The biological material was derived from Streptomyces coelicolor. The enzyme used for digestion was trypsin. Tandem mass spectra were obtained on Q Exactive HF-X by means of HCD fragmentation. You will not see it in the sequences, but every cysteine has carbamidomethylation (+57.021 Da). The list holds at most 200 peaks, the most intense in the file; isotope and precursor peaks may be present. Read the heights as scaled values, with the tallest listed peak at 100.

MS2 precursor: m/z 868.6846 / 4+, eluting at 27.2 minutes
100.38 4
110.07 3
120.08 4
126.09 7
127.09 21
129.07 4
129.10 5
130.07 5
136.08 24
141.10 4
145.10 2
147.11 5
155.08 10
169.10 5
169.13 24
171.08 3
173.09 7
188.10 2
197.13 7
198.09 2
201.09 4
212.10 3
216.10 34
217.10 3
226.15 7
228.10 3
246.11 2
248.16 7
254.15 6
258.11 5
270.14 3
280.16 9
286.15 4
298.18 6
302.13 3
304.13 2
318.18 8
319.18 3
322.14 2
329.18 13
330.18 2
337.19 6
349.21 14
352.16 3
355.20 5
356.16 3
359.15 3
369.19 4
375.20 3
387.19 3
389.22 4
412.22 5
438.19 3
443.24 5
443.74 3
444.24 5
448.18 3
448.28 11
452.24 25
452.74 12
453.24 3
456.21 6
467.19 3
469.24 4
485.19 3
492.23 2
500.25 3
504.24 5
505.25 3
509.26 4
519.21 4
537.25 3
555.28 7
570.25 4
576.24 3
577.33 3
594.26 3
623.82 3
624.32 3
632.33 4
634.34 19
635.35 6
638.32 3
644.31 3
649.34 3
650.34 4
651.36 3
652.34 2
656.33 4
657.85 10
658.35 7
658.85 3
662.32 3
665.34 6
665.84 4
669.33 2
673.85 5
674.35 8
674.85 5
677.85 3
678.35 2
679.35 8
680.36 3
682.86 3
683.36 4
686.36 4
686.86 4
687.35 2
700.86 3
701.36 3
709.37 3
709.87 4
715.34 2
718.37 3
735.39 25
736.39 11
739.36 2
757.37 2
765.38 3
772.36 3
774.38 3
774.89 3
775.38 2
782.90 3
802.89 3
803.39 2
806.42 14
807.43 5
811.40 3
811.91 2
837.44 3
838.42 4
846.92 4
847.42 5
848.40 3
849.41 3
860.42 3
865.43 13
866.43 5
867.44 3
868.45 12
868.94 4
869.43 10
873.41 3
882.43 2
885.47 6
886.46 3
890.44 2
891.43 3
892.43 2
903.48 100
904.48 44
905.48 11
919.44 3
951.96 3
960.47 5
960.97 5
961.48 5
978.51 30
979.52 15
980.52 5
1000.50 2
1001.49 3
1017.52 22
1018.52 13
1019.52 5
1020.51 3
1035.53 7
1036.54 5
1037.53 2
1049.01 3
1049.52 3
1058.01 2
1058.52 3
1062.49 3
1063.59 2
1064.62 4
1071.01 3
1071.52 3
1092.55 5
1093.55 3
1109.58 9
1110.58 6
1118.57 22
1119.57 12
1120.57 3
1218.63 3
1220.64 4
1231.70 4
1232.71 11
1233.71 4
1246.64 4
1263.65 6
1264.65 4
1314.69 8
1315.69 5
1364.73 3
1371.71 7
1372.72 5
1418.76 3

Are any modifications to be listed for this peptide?
Yes, modified as follows: carbamylation on K11.

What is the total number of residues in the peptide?
Peptide length = 34 residues.

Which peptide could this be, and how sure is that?
TNIVNHWIGGK(carb)TAEGASGTYGPVTNPATGEVTTK 90%

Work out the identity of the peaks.
110.07,H immonium
127.09,int(GP-CO)
129.07,int(GA)
129.10,y1-H2O
136.08,Y immonium
141.10,int(PA-CO)
145.10,int(TA-CO)
147.11,y1
155.08,int(GP)
169.10,int(PA)
169.13,int(PV-CO)
173.09,int(TA)
188.10,a2
197.13,int(PV)
198.09,b2-H2O
201.09,int(AE)
212.10,int(NP)
216.10,b2
217.10,b2 13C
228.10,int(SGT-H2O)
246.11,int(SGT)
248.16,y2
254.15,int(GPV)
258.11,int(AEG)
270.14,int(PAT)
280.16,int(PVT-H2O)
286.15,int(GGK(carb))
298.18,int(PVT)
302.13,int(TAE)
304.13,int(GTY-H2O)
322.14,int(GTY)
329.18,b3
330.18,b3 13C
349.21,y3
355.20,int(GPVT)
359.15,int(TAEG)
438.19,int(NHW)
443.24,y9-H2O++
443.74,y9-H2O++ 13C
448.28,y4
452.24,y9++
452.74,y9++ 13C
456.21,int(PATGE)
509.26,y10++
537.25,int(VNHW)
555.28,int(PATGEV)
623.82,b11-NH3++
624.32,b11-NH3++ 13C
632.33,b11++
634.34,y6
635.35,y6 13C
651.36,a6
657.85,y13++
658.35,y13++ 13C
658.85,y13++ 13C2
662.32,b6-NH3
673.85,b12-H2O++
674.35,b12-H2O++ 13C
674.85,b12-H2O++ 13C2
677.85,y14-NH3++
678.35,y14-NH3++ 13C
679.35,b6
680.36,b6 13C
682.86,b12++
683.36,b12++ 13C
686.36,y14++
686.86,y14++ 13C
709.37,b13-H2O++
709.87,b13-NH3++
718.37,b13++
735.39,y7
736.39,y7 13C
774.38,b14-NH3++
782.90,b14++
802.89,b15-NH3++
803.39,b15-NH3++ 13C
806.42,y8
807.43,y8 13C
811.40,b15++
811.91,b15++ 13C
837.44,a7
846.92,b16++
847.42,b7-H2O
848.40,b7-NH3
865.43,b7
866.43,b7 13C
867.44,b7 13C2
885.47,y9-H2O
886.46,y9-H2O 13C
890.44,b17++
903.48,y9
904.48,y9 13C
905.48,y9 13C2
960.47,b19-H2O++
960.97,b19-H2O++ 13C
961.48,b19-H2O++ 13C2
978.51,b8
979.52,b8 13C
980.52,b8 13C2
1000.50,y10-NH3
1017.52,y10
1018.52,y10 13C
1019.52,y10 13C2
1035.53,b9
1036.54,b9 13C
1071.01,b21-NH3++
1071.52,b21-NH3++ 13C
1092.55,b10
1093.55,b10 13C
1118.57,y11
1119.57,y11 13C
1120.57,y11 13C2
1246.64,b11-NH3
1263.65,b11
1264.65,b11 13C
1314.69,y13
1315.69,y13 13C
1371.71,y14
1372.72,y14 13C